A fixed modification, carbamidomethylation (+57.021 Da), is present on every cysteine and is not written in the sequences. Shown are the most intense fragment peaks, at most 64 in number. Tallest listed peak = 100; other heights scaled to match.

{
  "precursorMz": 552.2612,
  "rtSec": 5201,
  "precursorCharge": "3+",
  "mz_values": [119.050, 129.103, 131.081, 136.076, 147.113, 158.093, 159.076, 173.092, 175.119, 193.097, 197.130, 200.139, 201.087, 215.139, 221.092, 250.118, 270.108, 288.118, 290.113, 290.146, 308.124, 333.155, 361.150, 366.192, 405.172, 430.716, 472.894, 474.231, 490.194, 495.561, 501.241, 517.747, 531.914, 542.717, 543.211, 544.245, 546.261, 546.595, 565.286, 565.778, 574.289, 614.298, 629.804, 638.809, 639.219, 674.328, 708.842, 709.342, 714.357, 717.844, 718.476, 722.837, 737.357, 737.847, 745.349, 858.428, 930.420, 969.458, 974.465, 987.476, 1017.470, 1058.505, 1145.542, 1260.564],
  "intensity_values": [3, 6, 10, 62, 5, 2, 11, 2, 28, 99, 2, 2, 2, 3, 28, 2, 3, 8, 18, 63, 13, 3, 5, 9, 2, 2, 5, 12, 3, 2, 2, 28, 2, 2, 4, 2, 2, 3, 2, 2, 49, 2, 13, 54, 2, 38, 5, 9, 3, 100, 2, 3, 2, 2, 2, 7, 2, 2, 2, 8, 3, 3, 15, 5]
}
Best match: GYSAELSSEGIRDDR
Certainty: high
Elemental formula: C67H107N21O28; Theoretical neutral mass: 1653.7594 Da; Precursor error: +1.4 ppm; Intensity explained: 87%; Bond coverage: 11 of 14; Source protein: Ezrin (EZR, P15311); Precursor neutral mass: 1653.762 Da; Residues the ladder does not order: G1-Y2, G10-R12
Labelled peaks:
- 131.08: int(SA-CO)
- 136.08: imm Y
- 158.09: y1-NH3
- 159.08: int(SA)
- 173.09: int(AE-CO)
- 175.12: y1
- 193.10: a2
- 201.09: int(AE)
- 221.09: b2
- 270.11: int(SAE-H2O)
- 288.12: int(SAE)
- 290.11: b3-H2O
- 290.15: y2
- 308.12: b3
- 361.15: b4-H2O
- 366.19: y6++
- 405.17: y3
- 430.72: y7++
- 474.23: y8++
- 490.19: b5-H2O
- 517.75: y9++
- 544.25: y4-NH3
- 546.26: p-H2O+++
- 546.60: p-H2O+++ M+1
- 565.29: y10-H2O++
- 565.78: y10-NH3++
- 574.29: y10++
- 629.80: y11-H2O++
- 638.81: y11++
- 674.33: y12++
- 708.84: y13-H2O++
- 709.34: y13-H2O++ M+1
- 714.36: y6-NH3
- 717.84: y13++
- 930.42: y8-NH3

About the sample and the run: In terms of species, the sample is from Homo sapiens. Recorded for this sample: material: peripheral blood mononuclear cell nuclear extract; treatment: none (nuclear proteome); extract: nuclear extract, FASP digest; method: label-free, SAX fractionation; fraction: SAX pH 8. Dissociation method: HCD.